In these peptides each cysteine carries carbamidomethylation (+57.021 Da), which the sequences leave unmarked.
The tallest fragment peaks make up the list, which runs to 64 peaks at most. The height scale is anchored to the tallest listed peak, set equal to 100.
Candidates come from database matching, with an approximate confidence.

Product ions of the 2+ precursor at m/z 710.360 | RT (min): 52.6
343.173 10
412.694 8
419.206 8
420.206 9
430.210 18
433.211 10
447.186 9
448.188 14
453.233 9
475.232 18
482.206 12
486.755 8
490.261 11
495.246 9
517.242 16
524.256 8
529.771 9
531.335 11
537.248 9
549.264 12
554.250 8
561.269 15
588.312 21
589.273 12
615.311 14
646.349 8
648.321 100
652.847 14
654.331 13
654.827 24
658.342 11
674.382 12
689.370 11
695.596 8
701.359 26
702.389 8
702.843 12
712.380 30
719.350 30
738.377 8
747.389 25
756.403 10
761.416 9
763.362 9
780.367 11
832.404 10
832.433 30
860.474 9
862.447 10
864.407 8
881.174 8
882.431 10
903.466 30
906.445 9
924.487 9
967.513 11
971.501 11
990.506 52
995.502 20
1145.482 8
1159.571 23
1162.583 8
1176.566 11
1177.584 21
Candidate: DKWSALMLNADR
How sure: confident
Formula: C61H98N18O19S | Share of listed intensity explained: 33% | Backbone bonds with an ion: 8 of 11 | Precursor neutral mass: 1418.705 Da
What each peak is: 475.232 y4; 588.312 y5 +L; 719.350 y6 +M; 832.433 y7 +L; 903.466 y8 +A; 990.506 y9 +S; 1176.566 y10 +W; 652.847 y11 2+ +K; 430.210 b3 +DKW; 517.242 b4 +S; 701.359 b6 +AL; 832.404 b7 +M; 343.173 y3-H2O; 486.755 y9-H2O 2+; 1159.571 y10-NH3

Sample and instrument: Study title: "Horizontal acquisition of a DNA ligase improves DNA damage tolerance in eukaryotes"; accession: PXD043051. This sample is of Adineta vaga origin. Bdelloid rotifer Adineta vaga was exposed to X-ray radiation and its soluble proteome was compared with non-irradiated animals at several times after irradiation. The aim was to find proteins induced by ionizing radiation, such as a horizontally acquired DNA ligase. The sample: material: whole animal soluble protein extract. Proteolysis: trypsin. Data acquired on timsTOF Pro.